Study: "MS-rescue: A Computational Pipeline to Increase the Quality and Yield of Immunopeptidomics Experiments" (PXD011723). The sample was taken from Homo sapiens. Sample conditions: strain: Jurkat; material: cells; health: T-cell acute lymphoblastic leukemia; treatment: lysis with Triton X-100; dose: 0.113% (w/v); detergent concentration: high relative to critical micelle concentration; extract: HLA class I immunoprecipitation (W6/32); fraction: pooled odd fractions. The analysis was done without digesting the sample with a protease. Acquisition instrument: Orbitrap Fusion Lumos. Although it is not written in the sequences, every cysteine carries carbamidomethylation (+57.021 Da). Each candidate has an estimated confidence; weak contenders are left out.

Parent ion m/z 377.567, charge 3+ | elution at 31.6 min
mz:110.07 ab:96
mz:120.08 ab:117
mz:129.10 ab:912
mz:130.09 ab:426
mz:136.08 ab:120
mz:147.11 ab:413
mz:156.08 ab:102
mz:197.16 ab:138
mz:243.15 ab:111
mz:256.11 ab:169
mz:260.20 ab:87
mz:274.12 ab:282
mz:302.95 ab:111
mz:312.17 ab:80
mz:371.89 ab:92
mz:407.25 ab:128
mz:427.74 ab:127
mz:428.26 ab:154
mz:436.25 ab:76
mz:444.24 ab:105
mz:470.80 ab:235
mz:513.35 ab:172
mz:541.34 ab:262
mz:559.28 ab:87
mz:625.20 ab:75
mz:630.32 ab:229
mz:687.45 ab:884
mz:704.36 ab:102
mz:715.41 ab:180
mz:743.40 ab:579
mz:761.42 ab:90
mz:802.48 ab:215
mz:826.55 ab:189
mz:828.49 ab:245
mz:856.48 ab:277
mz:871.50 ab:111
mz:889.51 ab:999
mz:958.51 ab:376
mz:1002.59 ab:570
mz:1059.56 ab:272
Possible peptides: {"KLSDSRIALK": "very strong, 99%"}
Chemical formula: C49H91N15O15
Calculated mass: 1129.6819 Da
Share of listed intensity explained: 52%
Taxon: Homo sapiens
Neutral mass: 1129.679 Da
Peak labels:
mz:110.07 ab:96 <?>
mz:120.08 ab:117 <?>
mz:129.10 ab:912 <y(1)-H2O>
mz:130.09 ab:426 <y(1)-NH3>
mz:136.08 ab:120 <?>
mz:147.11 ab:413 <y(1)>
mz:156.08 ab:102 <?>
mz:197.16 ab:138 <?>
mz:243.15 ab:111 <?>
mz:256.11 ab:169 <?>
mz:260.20 ab:87 <y(2)>
mz:274.12 ab:282 <?>
mz:302.95 ab:111 <?>
mz:312.17 ab:80 <?>
mz:371.89 ab:92 <prec-NH3+++>
mz:407.25 ab:128 <?>
mz:427.74 ab:127 <b(8)-NH3++>
mz:428.26 ab:154 <internal SRIA>
mz:436.25 ab:76 <b(8)++>
mz:444.24 ab:105 <b(4)>
mz:470.80 ab:235 <?>
mz:513.35 ab:172 <?>
mz:541.34 ab:262 <?>
mz:559.28 ab:87 <?>
mz:625.20 ab:75 <?>
mz:630.32 ab:229 <?>
mz:687.45 ab:884 <y(6)>
mz:704.36 ab:102 <?>
mz:715.41 ab:180 <?>
mz:743.40 ab:579 <?>
mz:761.42 ab:90 <?>
mz:802.48 ab:215 <y(7)>
mz:826.55 ab:189 <?>
mz:828.49 ab:245 <?>
mz:856.48 ab:277 <?>
mz:871.50 ab:111 <b(8)>
mz:889.51 ab:999 <y(8)>
mz:958.51 ab:376 <?>
mz:1002.59 ab:570 <y(9)>
mz:1059.56 ab:272 <?>